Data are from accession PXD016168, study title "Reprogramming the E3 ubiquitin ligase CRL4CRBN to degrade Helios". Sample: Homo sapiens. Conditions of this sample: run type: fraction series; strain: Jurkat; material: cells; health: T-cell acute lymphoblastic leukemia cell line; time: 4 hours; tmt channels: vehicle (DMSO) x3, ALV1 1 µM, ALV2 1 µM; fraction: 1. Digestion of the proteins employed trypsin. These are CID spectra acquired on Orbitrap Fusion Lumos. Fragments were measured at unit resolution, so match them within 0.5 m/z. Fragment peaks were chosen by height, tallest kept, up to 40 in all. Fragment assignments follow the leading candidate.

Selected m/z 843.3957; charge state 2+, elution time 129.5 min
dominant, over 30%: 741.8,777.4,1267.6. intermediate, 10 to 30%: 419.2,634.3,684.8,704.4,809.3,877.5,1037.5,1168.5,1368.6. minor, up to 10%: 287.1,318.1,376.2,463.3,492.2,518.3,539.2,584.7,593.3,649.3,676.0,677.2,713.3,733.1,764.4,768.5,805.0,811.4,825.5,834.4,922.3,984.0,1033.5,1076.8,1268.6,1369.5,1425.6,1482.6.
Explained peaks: 318.1 y4+, 419.2 y5+, 492.2 b2+, 518.3 y6+, 593.3 b3+, 649.3 y7+, 764.4 b5+, 809.3 y8+, 834.4 precursor-H2O++, 877.5 b6+, 922.3 y9+, 1037.5 b7+, 1168.5 b8+, 1267.6 b9+, 1268.6 b9+ isotope, 1368.6 b10+, 1369.5 b10+ isotope, 1425.6 b11+, 1482.6 b12+
Best candidate: [TMT6plex]-FDTGNLC[Carbamidomethyl]MVTGGAN
Probability correct: 99%
Alternative assignments: nothing close
Modifications: a TMT 6/10/11-plex tag on the N-terminus and carbamidomethylation on C7; Chemical formula: C67[13C]4H113N18[15N]O24S2; Monoisotopic mass: 1684.7752 Da; Precursor error: +1.0 ppm; Share of listed intensity explained: 41%; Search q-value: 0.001; Organism: Homo sapiens; Precursor neutral mass: 1684.777 Da; Specificity: one end was not made by the enzyme